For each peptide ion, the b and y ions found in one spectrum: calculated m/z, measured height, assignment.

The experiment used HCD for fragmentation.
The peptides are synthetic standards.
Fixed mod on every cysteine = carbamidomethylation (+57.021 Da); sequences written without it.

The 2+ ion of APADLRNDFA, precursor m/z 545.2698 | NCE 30
169.10=230 [b(2)]
237.12=60 [y(2)]
240.13=50 [b(3)]
355.16=50 [b(4)]
427.21=220 [b(8)^2]
500.75=110 [b(9)^2]
509.75=999 [y(9)^2]
622.29=60 [y(5)]
624.35=10 [b(6)]
735.38=200 [y(6)]
850.41=230 [y(7)]
853.42=100 [b(8)]
921.44=460 [y(8)]
1000.48=20 [b(9)]
1018.50=80 [y(9)]

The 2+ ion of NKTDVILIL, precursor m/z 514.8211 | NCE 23
132.10=100 [y(1)]
245.19=230 [y(2)]
336.19=50 [b(6)^2]
358.27=20 [y(3)]
392.73=280 [b(7)^2]
449.27=70 [b(8)^2]
558.29=50 [b(5)]
671.37=360 [b(6)]
784.46=999 [b(7)]
897.54=160 [b(8)]

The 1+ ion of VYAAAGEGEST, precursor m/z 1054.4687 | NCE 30
207.10=290 [y(2)]
263.14=639 [b(2)]
334.18=999 [b(3)]
405.21=849 [b(4)]
533.27=290 [b(6)]
579.23=470 [y(6)]
650.26=380 [y(7)]
662.31=350 [b(7)]

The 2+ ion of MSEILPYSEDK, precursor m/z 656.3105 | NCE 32
147.11=30 [y(1)]
219.08=110 [b(2)]
262.14=50 [y(2)]
348.12=280 [b(3)]
369.67=40 [y(6)^2]
391.18=20 [y(3)]
426.21=10 [y(7)^2]
461.21=120 [b(4)]
478.21=140 [y(4)]
574.29=20 [b(5)]
641.28=70 [y(5)]
738.33=999 [y(6)]
851.41=410 [y(7)]
964.50=150 [y(8)]
1093.54=110 [y(9)]
1180.57=150 [y(10)]

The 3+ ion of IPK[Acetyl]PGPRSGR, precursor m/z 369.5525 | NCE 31
175.12=30 [y(1)]
268.17=160 [b(5)^2]
315.18=30 [y(6)^2]
319.17=30 [y(3)]
363.70=999 [y(7)^2]
381.25=20 [b(3)]
448.76=350 [y(8)^2]
497.28=929 [y(9)^2]
726.40=130 [y(7)]

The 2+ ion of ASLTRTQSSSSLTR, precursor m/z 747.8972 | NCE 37
159.08=230 [b(2)]
175.12=979 [y(1)]
272.16=150 [b(3)]
276.17=160 [y(2)]
373.21=100 [b(4)]
476.28=110 [y(4)]
483.75=80 [y(9)^2]
529.31=190 [b(5)]
553.78=130 [b(11)^2]
561.80=150 [y(10)^2]
563.31=130 [y(5)]
650.35=240 [y(6)]
737.38=549 [y(7)]
758.42=160 [b(7)]
865.44=519 [y(8)]
932.48=130 [b(9)]
966.49=999 [y(9)]
1019.51=90 [b(10)]
1106.54=509 [b(11)]
1219.63=190 [b(12)]
1320.68=170 [b(13)]

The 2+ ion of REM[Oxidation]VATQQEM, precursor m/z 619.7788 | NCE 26
150.06=333 [y(1)]
279.10=166 [y(2)]
407.16=216 [y(3)]
480.73=516 [b(8)^2]
532.25=316 [b(4)]
545.25=633 [b(9)^2]
603.29=749 [b(5)]
704.34=533 [b(6)]
832.40=916 [b(7)]
960.46=999 [b(8)]
1089.50=333 [b(9)]